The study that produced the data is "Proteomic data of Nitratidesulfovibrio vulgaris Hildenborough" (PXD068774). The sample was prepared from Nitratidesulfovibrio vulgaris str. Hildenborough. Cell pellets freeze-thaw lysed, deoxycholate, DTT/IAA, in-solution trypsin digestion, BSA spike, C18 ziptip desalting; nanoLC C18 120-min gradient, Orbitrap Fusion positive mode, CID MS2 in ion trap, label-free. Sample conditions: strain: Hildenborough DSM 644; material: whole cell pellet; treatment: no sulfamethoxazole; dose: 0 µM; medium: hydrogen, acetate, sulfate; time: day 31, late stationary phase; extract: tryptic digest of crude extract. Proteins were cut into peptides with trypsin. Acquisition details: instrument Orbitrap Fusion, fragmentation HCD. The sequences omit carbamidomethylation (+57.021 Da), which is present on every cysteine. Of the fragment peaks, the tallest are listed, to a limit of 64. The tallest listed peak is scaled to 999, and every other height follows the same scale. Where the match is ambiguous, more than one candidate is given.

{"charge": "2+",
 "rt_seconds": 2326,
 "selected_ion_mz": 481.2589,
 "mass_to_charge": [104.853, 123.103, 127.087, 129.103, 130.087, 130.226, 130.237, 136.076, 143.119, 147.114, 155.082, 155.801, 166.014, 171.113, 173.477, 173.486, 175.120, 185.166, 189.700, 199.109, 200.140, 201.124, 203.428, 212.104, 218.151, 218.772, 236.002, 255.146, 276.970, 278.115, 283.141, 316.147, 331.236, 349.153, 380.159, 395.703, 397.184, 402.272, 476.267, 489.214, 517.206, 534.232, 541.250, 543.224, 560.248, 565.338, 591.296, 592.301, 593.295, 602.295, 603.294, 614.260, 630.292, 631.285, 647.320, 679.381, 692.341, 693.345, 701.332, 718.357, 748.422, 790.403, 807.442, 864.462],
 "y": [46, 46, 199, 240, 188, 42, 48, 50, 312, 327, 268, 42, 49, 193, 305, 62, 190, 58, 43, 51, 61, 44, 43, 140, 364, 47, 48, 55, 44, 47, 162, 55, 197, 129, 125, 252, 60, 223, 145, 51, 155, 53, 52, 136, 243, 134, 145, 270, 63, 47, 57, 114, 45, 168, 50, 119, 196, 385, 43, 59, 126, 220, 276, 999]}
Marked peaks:
mz,ion
147.114,y1 +K
218.151,y2 +A
331.236,y3 +L
402.272,y4 +A
565.338,y5 +Y
679.381,y6 +N
807.442,y8 +GA
864.462,y9 +G
155.082,b2 +PG
212.104,b3 +G
283.141,b4 +A
397.184,b5 +N
560.248,b6 +Y
631.285,b7 +A
129.103,y1-H2O
130.087,y1-NH3
200.140,y2-H2O
201.124,y2-NH3
380.159,b5-NH3
543.224,b6-NH3
614.260,b7-NH3
127.087,a2
255.146,a4
603.294,a7
278.115,int. NY
349.153,int. ANY
136.076,immonium Y
Candidate peptides:
- PGGANYALAK (0.99)
Modified residues: none | Formula: C43H68N12O13 | Calculated mass: 960.5029 Da | Error: +0.4 ppm | Backbone bonds with an ion: 9 of 9 | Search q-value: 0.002 | Source protein: Ketol-acid reductoisomerase (NADP(+)) (ilvC, Q72CA6) | Residues: 48-57 | Precursor neutral mass: 960.503 Da | Residues the ladder does not order: none